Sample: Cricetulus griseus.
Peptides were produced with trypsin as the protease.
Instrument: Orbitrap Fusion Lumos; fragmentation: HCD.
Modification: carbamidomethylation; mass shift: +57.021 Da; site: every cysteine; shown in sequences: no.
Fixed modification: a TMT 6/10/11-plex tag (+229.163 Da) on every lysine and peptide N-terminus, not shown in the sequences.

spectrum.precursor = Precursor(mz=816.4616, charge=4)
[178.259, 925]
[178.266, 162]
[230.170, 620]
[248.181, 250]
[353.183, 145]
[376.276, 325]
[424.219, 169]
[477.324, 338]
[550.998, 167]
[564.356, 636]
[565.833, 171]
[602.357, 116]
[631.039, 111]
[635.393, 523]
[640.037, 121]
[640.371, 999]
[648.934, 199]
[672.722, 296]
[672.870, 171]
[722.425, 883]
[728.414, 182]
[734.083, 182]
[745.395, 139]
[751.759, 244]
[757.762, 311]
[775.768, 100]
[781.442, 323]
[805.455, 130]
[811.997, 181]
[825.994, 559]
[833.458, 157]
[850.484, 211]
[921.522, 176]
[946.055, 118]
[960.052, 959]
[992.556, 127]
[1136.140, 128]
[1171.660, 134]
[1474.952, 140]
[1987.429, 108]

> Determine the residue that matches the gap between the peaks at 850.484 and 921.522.
The spacing comes out at 71.038. That corresponds to alanine (A), residue mass 71.037.

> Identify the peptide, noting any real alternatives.
#1 QKTGQEYKPGNPPSAAAQSASTK: very strong

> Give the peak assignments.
{"376.276": "y1", "477.324": "y2", "564.356": "y3", "635.393": "y4", "722.425": "y5", "850.484": "y6", "921.522": "y7", "992.556": "y8", "672.870": "y12++", "565.833": "b6++", "825.994": "b8++", "550.998": "b8+++", "602.357": "b10+++", "960.052": "b11++", "640.371": "b11+++", "672.722": "b12+++", "734.083": "b14+++", "1136.140": "b15++", "757.762": "b15+++", "1171.660": "b16++", "781.442": "b16+++", "833.458": "y6-NH3", "353.183": "int. PPSA", "424.219": "int. PPSAA", "230.170": "tag ion"}

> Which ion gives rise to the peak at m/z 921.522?
That's y7 at m/z 921.522, in other words the last 7 residues (AQSASTK), charge 1+.

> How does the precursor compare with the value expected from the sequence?
The calculated m/z is 816.4605, so the error is +1.4 ppm.